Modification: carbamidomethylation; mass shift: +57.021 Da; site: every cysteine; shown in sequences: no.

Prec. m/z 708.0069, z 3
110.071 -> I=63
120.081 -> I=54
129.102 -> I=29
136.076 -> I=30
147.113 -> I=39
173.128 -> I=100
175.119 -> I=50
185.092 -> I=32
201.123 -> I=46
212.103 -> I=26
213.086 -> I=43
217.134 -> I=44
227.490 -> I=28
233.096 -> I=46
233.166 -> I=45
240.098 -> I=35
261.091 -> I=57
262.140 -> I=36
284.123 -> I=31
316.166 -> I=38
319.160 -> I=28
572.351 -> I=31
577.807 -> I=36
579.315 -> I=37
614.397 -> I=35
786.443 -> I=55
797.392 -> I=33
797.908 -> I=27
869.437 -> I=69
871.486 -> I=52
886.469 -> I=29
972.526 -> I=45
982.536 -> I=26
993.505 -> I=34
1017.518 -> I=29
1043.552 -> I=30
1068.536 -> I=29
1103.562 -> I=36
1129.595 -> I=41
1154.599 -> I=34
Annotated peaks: y1+ +R 175.119, y5+ 572.351, y7+ +CH 869.437, y9+ +FI 1129.595, b2-NH3+ 240.098, imm H 110.071, imm F 120.081, imm Y 136.076
Peptide call: QQEDSYEIFICHANVIR (0.90)
Molecular formula: C92H140N26O30S
Theoretical neutral mass: 2120.9949 Da
Error: +1.9 ppm
Explained intensity: 23%
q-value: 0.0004
Protein: Serine/threonine-protein phosphatase PGAM5, mitochondrial (PGAM5, E1BIE7)
Precursor neutral mass: 2120.999 Da
Residues whose order the peaks leave open: Q1-I8, F9-I10, C11-H12, A13-I16

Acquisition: Species: Bos taurus. Sample conditions: strain: Holstein; material: rumen epithelium. Protease: trypsin. Tandem mass spectra were obtained on Q Exactive HF by means of HCD fragmentation.